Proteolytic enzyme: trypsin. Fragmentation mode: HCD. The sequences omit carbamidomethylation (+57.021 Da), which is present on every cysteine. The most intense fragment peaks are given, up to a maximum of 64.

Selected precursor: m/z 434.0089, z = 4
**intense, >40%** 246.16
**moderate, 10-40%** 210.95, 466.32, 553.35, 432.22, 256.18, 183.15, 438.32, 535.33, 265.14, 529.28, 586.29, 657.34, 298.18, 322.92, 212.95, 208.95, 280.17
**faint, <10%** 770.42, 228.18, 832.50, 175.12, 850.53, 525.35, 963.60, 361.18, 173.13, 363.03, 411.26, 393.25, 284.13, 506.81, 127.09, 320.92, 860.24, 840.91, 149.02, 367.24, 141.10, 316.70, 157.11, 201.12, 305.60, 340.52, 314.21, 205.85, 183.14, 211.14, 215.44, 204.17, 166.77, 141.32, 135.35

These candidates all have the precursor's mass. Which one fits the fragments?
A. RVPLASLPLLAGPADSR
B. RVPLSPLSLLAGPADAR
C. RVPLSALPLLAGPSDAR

Final answer: B, RVPLSPLSLLAGPADAR.

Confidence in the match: 0.99
Fragment ions: [(157.11, "y1-H2O"), (173.13, "int LS-CO"), (175.12, "y1"), (183.15, "int PL-CO"), (201.12, "int LS"), (211.14, "int PL"), (228.18, "a2"), (246.16, "y2"), (256.18, "b2"), (265.14, "y5 2+"), (280.17, "int PLS-H2O"), (284.13, "int PAD"), (298.18, "int PLS"), (314.21, "int LSL"), (316.70, "b6-H2O 2+"), (361.18, "y3"), (411.26, "int LSPL"), (432.22, "y4"), (438.32, "a4"), (466.32, "b4"), (525.35, "a5"), (529.28, "y5"), (535.33, "b5-H2O"), (553.35, "b5"), (586.29, "y6"), (657.34, "y7"), (770.42, "y8"), (832.50, "b8-H2O"), (850.53, "b8"), (963.60, "b9")]